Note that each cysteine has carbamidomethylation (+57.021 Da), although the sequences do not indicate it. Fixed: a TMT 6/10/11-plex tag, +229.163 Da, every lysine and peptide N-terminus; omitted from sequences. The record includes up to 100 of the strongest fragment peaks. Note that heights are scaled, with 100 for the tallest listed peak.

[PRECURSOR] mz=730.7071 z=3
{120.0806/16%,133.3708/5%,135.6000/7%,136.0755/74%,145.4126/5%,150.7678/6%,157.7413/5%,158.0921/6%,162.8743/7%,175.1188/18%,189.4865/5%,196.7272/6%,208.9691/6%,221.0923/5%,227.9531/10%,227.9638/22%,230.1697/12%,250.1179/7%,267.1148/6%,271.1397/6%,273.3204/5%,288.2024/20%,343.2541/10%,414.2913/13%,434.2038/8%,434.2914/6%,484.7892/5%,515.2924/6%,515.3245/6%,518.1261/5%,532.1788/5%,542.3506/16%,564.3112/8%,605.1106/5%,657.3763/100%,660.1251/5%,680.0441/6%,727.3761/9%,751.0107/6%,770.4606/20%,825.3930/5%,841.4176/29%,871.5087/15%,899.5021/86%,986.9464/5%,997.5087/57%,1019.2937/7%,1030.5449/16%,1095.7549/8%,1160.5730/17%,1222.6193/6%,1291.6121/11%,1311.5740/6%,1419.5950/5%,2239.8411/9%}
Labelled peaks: 657.3763 [b4], 899.5021 [b6], 136.0755 [imm. Y], 997.5087 [y8], 841.4176 [y6], 288.2024 [y2], 770.4606 [b5], 175.1188 [y1], 1160.5730 [y9], 542.3506 [b3], 120.0806 [imm. F], 1030.5449 [b7], 871.5087 [a6], 414.2913 [b2], 230.1697 [whole tag], 1291.6121 [y10], 343.2541 [b1], 727.3761 [y5], 434.2038 [int. YGVN], 564.3112 [y4], 271.1397 [int. GVN], 158.0921 [y1-NH3], 221.0923 [int. YG]
First choice: IAQDLEMYGVNYFEIR
Est. probability: 0.99
Could also be: none
Monoisotopic mass: 2189.1030 Da
Bonds covered: 13 of 15
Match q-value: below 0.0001
Neutral mass: 2189.099 Da
Order not shown by the fragments: G9-V10, F13-E14

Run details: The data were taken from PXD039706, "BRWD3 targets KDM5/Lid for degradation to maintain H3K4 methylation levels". The analysed material came from Drosophila melanogaster. Sample details: material: embryos; time: 18-24 h after egg laying; extract: anti-HA immunoprecipitation; mixed conditions: BRWD3-HA IP and Oregon-R control IP, 3 replicates each. Digestion of the proteins employed trypsin. Instrument: Orbitrap Fusion; fragmentation: HCD.